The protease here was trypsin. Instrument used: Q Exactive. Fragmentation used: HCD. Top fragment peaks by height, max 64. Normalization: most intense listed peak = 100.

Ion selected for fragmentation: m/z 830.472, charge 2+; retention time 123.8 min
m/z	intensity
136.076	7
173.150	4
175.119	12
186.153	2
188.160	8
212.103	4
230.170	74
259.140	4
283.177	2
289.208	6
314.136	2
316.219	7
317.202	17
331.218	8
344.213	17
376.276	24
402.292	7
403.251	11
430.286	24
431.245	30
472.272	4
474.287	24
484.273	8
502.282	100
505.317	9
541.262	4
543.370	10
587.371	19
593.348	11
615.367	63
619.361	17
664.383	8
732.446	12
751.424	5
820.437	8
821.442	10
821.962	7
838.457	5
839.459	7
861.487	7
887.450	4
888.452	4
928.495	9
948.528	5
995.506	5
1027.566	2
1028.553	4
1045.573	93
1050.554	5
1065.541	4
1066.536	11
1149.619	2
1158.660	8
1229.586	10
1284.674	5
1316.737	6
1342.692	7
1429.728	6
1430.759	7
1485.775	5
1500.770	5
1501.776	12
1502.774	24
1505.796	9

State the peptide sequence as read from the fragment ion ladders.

From precursor m/z 830.472 and charge 2+, the neutral mass comes to 1658.929 Da.

y-ion ladder, read starting at the C-terminus, from H2O plus a proton (19.018):
y1 376.276: +357.258 = K(+229.16)
y2 505.317: +129.041 = E
y3 619.361: +114.044 = N
y4 732.446: +113.085 = L/I
y5 861.487: +129.041 = E
y6 948.528: +87.041 = S
y7 1045.573: +97.045 = P
y8 1158.660: +113.087 = L/I
y10 1316.737: +158.077 = a gap that fits A + S, or G + T (order open)
The last y ion falls 343.20 short of MH+, which corresponds to N with the terminal +229.16

b ladder, starting at 1.007 for a proton, read from the N-terminus:
b1 344.213: +343.206 = N with the terminal +229.16
b2 431.245: +87.032 = S
b3 502.282: +71.037 = A
b4 615.367: +113.085 = L/I
b? 928.495: +313.128 = a gap of unknown composition
b? 1284.674: +356.179 = a gap of unknown composition
Last b ion to MH+ minus water: 357.25 = K(+229.16)

The matching sequence is (+229.16)-NSAIPSELNEK(+229.16), which has a calculated mass of 1658.924 Da. These steps cannot tell L from I.

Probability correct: 0.99
Peak annotations: 230.170 [whole tag], 314.136 [internal PSE], 316.219 [a1], 344.213 [b1], 376.276 [y1], 403.251 [a2], 431.245 [b2], 474.287 [a3], 484.273 [b3-H2O], 502.282 [b3], 505.317 [y2], 541.262 [internal PSELN], 587.371 [a4], 615.367 [b4], 619.361 [y3], 732.446 [y4], 821.962 [parent-NH3^2], 861.487 [y5], 928.495 [b7], 948.528 [y6], 1027.566 [y7-H2O], 1028.553 [y7-NH3], 1045.573 [y7], 1158.660 [y8], 1284.674 [b10], 1316.737 [y10]